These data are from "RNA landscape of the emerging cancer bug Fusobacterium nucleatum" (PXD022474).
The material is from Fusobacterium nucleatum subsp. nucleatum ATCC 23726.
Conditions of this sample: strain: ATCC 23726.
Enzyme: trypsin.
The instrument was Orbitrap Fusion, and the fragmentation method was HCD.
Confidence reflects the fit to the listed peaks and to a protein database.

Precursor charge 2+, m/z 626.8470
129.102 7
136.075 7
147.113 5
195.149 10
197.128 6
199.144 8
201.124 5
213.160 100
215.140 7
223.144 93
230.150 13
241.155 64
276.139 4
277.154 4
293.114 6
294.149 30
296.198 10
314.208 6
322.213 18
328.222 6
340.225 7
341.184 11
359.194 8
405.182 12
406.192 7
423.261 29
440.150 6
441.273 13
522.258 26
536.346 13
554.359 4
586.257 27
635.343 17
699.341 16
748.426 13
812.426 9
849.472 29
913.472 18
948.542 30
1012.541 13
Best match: (+26.02)-ITVTLIYEM(+15.99)K
Confidence: 90%
Mods: an acetaldehyde adduct on the N-terminus and oxidation on M9
Theoretical neutral mass: 1251.6785 Da
Explained intensity: 95%
Bond coverage: 7 of 9
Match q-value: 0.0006
Protein: Acetyl-CoA C-acetyltransferase (atoB, D5RE94)
Residues: 366-375
Taxon: Fusobacterium nucleatum
Measured neutral mass: 1251.679 Da
Annotated peaks:
y1 +K	147.113
y2 +M(+15.99)	294.149
y4 +YE	586.257
y5 +I	699.341
y6 +L	812.426
y7 +T	913.472
y8 +V	1012.541
b2 +(+26.02)-IT	241.155
b3 +V	340.225
b4 +T	441.273
b5 +L	554.359
y1-H2O	129.102
y2-CH4SO	230.150
y2-H2O	276.139
y3-CH4SO	359.194
y3-H2O	405.182
y4-CH4SO	522.258
y5-CH4SO	635.343
y6-CH4SO	748.426
y7-CH4SO	849.472
y8-CH4SO	948.542
b2-H2O	223.144
b3-H2O	322.213
b4-H2O	423.261
b5-H2O	536.346
a2	213.160
TL-H2O internal	197.128
TV internal	201.124
TL internal	215.140
IY internal	277.154
YE internal	293.114
VTL-H2O internal	296.198
VTL internal	314.208
TLI internal	328.222
YEM(+15.99) internal	440.150
immonium Y	136.075